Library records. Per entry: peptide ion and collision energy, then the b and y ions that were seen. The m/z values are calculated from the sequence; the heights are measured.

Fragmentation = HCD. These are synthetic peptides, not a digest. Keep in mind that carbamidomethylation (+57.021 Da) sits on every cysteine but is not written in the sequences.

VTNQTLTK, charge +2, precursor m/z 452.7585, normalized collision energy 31
147.113 32 y1
201.123 41 b2
248.160 19 y2
361.245 21 y3
403.224 8 y7 2+
443.225 8 b4
462.292 23 y4
590.351 8 y5
704.394 83 y6
805.441 100 y7

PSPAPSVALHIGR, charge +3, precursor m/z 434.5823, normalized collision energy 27
175.119 2 y1
185.092 30 b2
232.140 5 y2
241.645 6 y4 2+
298.187 2 y5 2+
333.706 2 y6 2+
345.224 7 y3
353.182 3 b4
383.240 3 y7 2+
426.756 4 y8 2+
475.283 100 y9 2+
482.283 15 y4
510.801 17 y10 2+
537.267 2 b6
559.327 24 y11 2+
595.367 10 y5
602.844 9 y12 2+
636.335 2 b7
666.405 17 y6
707.372 2 b8
765.473 6 y7
852.505 8 y8
949.558 23 y9
1020.595 4 y10

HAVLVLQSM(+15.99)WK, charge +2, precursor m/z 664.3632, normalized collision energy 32
147.113 10 y1
209.103 100 b2
308.172 31 b3
333.192 11 y2
421.256 22 b4
480.228 6 y3
520.324 21 b5
567.260 10 y4
633.408 9 b6
695.318 8 y5
761.467 6 b7
808.402 18 y6
907.471 16 y7
1020.555 23 y8
1119.623 30 y9
1190.660 11 y10

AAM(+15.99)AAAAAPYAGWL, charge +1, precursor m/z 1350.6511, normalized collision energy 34
143.081 4 b2
290.117 51 b3
318.181 14 y2
361.154 62 b4
375.203 13 y3
432.191 76 b5
446.240 16 y4
503.228 100 b6
574.265 85 b7
609.303 5 y5
645.302 18 b8
706.356 61 y6
742.355 2 b9
777.393 13 y7
905.419 2 b10

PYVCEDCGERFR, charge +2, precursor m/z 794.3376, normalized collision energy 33
175.119 28 y1
261.123 100 b2
322.187 18 y2
360.192 33 b3
412.695 48 y6 2+
470.209 7 y7 2+
478.288 21 y3
520.222 10 b4
534.730 5 y8 2+
614.745 14 y9 2+
649.265 10 b5
664.280 21 y10 2+
745.811 29 y11 2+
764.292 52 b6
824.383 75 y6
924.323 3 b7
939.410 11 y7
1068.453 6 y8
1110.387 5 b9
1228.483 10 y9
1266.488 8 b10
1327.552 8 y10
1413.556 8 b11

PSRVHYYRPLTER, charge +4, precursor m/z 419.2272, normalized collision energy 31
175.119 9 y1
289.164 7 b5 2+
304.162 2 y2
308.177 2 y5 2+
341.193 3 b3
353.854 2 b8 3+
366.529 1 y8 3+
370.696 2 b6 2+
386.227 1 y6 2+
405.209 5 y3
412.216 4 y9 3+
440.262 1 b4
467.759 16 y7 2+
497.272 5 y11 3+
518.293 2 y4
526.283 100 y12 3+
530.278 3 b8 2+
549.291 34 y8 2+
577.320 5 b5
615.346 11 y5
617.820 5 y9 2+
667.354 4 y10 2+

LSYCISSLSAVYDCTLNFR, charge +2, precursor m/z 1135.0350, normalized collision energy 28
175.119 12 y1
201.123 4 b2
322.187 8 y2
436.230 18 y3
524.217 30 b4
549.314 8 y4
637.301 10 b5
650.362 8 y5
724.333 8 b6
810.393 24 y6
811.365 12 b7
924.450 4 b8
925.420 34 y7
1011.482 4 b9
1088.483 96 y8
1181.587 4 b11
1187.551 52 y9
1258.589 48 y10
1345.620 100 y11
1458.705 28 y12
1459.677 10 b13
1545.737 20 y13
1632.769 40 y14
1745.853 2 y15

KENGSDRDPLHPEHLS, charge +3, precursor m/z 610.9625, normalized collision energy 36
106.050 6 y1
110.071 100 H immonium
219.134 11 y2
258.145 4 b2
356.193 19 y3
360.177 3 y6 2+
372.188 2 b3
451.702 14 b8 2+
485.235 2 y4
556.770 5 b10 2+
582.288 21 y5
600.810 1 y10 2+
625.300 35 b11 2+
631.268 2 b6
673.826 3 b12 2+
719.347 4 y6
730.350 5 y13 2+
738.347 20 b13 2+
787.369 6 b7
806.877 9 b14 2+
851.893 5 y15 2+
902.396 8 b8
929.484 4 y8
1112.533 5 b10
1249.592 3 b11